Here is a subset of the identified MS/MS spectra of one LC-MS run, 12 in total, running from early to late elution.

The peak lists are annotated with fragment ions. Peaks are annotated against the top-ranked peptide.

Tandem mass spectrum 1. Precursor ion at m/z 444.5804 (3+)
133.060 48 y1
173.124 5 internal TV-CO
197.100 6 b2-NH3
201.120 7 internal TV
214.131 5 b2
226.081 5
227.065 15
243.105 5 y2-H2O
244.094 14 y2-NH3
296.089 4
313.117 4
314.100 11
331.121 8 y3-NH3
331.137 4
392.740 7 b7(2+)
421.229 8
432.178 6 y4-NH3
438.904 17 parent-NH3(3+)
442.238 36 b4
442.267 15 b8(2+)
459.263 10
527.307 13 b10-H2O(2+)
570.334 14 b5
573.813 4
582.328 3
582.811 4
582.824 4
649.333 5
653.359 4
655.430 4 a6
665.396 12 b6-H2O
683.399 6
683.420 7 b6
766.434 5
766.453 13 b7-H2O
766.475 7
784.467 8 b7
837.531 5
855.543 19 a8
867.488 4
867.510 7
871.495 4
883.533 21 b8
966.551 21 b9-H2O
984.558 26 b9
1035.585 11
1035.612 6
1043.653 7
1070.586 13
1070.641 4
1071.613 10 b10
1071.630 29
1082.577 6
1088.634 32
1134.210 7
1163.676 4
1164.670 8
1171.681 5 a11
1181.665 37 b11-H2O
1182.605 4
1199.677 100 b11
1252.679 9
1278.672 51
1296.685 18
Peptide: GRLDKLTVTSQN (almost certain)

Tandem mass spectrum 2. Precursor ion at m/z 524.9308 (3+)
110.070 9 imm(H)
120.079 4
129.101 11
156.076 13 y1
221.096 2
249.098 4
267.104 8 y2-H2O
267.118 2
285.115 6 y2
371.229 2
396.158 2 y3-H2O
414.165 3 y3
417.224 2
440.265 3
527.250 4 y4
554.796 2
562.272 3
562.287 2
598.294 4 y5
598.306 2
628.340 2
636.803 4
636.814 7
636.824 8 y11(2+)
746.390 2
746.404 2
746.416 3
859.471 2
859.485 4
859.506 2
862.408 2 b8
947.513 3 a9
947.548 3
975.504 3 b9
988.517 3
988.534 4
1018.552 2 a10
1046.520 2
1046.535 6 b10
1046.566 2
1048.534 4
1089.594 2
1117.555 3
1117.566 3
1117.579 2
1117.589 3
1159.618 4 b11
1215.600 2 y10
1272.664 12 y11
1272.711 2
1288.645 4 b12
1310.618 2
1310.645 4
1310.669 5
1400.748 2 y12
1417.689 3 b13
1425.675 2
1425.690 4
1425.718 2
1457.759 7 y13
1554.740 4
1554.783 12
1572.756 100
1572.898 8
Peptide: DGKGARYNLAIEEH (almost certain)

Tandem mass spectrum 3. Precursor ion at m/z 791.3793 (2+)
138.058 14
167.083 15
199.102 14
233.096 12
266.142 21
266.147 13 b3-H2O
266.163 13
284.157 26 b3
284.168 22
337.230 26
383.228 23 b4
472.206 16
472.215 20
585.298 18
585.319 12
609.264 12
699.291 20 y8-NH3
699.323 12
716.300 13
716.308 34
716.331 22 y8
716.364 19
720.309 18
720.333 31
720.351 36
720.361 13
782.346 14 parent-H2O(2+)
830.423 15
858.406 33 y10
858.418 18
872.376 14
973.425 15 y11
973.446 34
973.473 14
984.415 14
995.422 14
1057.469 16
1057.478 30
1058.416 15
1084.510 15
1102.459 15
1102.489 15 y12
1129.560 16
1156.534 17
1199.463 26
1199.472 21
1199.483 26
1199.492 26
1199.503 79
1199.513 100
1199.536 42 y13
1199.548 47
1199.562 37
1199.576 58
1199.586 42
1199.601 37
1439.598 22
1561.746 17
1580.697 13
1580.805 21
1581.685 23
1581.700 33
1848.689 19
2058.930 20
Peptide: VPSVPEDAAPASRDGGG (highly likely)

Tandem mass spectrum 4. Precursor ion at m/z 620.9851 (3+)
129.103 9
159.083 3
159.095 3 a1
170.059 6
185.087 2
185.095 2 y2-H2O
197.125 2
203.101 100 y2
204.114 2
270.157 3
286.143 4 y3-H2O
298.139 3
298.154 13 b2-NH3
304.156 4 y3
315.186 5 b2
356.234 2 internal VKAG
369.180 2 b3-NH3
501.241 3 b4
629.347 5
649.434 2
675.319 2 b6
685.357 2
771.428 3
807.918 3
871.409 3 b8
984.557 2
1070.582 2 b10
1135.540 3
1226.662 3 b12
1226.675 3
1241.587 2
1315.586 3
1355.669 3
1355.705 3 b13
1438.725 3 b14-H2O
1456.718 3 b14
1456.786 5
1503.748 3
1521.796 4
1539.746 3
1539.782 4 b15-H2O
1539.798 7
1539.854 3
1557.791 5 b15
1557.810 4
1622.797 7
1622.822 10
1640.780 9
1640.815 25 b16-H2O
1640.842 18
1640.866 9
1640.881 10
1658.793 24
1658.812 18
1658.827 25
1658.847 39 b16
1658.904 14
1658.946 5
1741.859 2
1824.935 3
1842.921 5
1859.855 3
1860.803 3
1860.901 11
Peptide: WKADSSPVKAGVETTTPS (almost certain)

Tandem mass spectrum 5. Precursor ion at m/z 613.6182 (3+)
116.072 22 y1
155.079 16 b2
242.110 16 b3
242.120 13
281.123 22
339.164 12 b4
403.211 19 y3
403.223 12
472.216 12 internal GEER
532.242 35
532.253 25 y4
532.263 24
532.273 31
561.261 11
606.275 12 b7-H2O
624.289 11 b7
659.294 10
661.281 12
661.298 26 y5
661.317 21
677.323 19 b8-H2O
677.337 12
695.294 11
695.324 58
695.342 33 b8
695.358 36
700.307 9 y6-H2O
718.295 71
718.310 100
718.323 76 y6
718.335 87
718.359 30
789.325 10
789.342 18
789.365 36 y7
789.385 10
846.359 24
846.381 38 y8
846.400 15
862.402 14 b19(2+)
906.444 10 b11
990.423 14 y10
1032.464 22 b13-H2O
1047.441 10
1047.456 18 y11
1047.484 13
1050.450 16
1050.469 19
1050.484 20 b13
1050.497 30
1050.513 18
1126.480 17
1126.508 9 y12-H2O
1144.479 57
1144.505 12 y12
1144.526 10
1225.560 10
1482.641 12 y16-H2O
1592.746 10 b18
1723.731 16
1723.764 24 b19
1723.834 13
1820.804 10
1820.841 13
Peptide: GPSPPSTAPGGSGAGEERMP (almost certain)

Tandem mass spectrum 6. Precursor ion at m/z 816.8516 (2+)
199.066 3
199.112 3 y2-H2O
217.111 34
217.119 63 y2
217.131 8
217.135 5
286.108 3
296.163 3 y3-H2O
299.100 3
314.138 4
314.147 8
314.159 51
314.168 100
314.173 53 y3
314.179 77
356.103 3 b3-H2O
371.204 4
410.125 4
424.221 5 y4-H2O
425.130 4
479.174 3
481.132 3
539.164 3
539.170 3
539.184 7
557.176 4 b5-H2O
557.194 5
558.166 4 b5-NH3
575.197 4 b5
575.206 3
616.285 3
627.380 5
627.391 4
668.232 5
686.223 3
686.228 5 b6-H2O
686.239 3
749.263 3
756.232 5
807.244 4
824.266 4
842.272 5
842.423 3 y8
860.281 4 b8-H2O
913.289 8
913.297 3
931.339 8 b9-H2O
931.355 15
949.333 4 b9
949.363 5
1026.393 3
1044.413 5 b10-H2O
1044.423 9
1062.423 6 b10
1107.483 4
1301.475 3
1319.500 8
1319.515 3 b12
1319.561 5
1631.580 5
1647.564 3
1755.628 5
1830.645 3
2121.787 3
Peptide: EEDNSESSAIEQPPT (highly likely)

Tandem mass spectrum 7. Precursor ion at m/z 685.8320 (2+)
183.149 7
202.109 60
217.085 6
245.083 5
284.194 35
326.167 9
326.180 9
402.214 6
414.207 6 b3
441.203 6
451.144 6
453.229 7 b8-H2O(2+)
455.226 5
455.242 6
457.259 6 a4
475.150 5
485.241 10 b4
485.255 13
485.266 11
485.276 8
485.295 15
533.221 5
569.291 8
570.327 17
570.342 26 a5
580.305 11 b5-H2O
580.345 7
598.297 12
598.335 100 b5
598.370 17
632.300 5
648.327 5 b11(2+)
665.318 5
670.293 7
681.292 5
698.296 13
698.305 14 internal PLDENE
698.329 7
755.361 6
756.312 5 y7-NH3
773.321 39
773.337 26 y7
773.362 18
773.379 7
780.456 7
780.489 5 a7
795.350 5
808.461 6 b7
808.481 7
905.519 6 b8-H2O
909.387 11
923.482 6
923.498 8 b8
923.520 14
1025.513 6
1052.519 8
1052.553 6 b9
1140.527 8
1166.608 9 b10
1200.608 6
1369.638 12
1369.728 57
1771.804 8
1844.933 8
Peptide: ERQAIPLDENEG (almost certain)

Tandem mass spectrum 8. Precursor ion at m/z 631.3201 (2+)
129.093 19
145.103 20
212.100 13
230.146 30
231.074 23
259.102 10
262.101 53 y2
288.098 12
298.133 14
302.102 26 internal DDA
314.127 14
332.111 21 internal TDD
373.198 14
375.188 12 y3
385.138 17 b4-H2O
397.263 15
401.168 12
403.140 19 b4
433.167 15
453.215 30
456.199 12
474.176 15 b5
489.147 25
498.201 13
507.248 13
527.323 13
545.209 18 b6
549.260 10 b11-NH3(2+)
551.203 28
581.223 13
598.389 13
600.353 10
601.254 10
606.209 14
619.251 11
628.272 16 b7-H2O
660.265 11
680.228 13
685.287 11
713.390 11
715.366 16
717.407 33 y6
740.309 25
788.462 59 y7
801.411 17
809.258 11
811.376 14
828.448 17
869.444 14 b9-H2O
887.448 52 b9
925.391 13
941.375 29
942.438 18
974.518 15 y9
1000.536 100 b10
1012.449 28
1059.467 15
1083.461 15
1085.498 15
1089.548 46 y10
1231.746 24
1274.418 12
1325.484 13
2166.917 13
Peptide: ATDDAATKIINE (almost certain)

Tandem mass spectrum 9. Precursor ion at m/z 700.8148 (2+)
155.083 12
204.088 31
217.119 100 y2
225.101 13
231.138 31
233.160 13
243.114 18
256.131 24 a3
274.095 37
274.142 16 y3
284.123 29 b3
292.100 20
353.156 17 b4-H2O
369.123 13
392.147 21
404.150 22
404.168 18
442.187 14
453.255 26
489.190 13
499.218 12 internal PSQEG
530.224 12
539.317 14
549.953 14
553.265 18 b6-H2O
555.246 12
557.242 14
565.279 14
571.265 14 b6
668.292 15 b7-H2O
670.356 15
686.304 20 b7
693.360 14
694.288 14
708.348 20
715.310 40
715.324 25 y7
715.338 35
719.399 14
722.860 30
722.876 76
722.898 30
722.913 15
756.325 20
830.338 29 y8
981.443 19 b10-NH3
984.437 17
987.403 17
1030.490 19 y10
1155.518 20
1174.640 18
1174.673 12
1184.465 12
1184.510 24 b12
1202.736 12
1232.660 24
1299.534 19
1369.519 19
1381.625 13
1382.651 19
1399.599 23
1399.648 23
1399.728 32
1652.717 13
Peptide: EGPSSLDPSQEGPT (highly likely)

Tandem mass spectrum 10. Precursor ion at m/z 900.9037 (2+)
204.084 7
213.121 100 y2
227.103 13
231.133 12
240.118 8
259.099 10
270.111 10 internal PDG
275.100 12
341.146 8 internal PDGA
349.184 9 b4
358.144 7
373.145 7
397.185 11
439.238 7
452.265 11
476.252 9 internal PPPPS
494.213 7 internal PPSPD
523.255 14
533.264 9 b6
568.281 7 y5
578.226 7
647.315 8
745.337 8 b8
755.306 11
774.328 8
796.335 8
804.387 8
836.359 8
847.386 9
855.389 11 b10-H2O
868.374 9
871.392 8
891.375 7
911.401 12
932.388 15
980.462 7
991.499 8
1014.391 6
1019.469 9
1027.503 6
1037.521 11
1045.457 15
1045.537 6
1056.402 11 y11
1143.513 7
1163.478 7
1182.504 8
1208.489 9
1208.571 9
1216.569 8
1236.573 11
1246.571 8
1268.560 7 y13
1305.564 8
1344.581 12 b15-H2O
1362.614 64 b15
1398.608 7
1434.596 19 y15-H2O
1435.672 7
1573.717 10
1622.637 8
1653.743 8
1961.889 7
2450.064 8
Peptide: GPPPPSPDGASSDAEPEPP (highly likely)

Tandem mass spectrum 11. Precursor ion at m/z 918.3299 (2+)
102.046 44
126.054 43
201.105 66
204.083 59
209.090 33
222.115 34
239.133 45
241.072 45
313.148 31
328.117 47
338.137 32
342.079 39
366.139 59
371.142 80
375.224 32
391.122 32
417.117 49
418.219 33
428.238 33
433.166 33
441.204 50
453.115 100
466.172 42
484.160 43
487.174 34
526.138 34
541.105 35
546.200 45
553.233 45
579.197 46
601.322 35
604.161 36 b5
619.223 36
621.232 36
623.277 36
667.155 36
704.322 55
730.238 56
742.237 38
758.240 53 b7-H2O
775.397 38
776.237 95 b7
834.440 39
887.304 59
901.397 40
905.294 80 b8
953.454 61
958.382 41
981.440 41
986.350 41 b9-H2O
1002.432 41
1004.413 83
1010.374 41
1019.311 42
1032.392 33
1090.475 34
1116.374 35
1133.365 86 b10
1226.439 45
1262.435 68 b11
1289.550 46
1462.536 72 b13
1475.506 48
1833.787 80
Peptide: EDDEDGDEVEEEAEEP (highly likely)

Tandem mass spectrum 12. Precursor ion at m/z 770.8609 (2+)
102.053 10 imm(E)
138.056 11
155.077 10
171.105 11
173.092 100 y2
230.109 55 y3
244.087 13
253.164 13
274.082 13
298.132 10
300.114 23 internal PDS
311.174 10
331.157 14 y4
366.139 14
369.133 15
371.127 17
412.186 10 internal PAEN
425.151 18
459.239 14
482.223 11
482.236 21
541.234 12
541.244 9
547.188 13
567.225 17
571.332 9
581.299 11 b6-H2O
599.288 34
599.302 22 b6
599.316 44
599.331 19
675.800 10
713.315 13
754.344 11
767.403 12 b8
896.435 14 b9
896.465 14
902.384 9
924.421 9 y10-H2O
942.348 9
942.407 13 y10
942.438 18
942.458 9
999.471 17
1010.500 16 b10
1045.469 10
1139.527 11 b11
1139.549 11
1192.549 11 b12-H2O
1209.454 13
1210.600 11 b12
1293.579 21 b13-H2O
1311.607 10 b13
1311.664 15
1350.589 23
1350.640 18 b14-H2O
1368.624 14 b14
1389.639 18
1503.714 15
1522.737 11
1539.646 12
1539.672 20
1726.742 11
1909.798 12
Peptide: VPDSSLPAENEATGPG (almost certain)

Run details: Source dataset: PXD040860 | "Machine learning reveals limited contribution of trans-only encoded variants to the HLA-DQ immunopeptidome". Material from Homo sapiens was analysed. Experimental condition: run type: fraction series; strain: IHW09031; material: HLA-homozygous B lymphoblastoid cells; medium: RPMI with 15% fetal bovine serum and sodium pyruvate; extract: HLA-DQ-bound peptides (SPVL3 antibody affinity eluate); fraction: RP-HPLC fraction 17. Take into account that no protease digestion was applied to these peptides. The instrument used was TripleTOF 5600.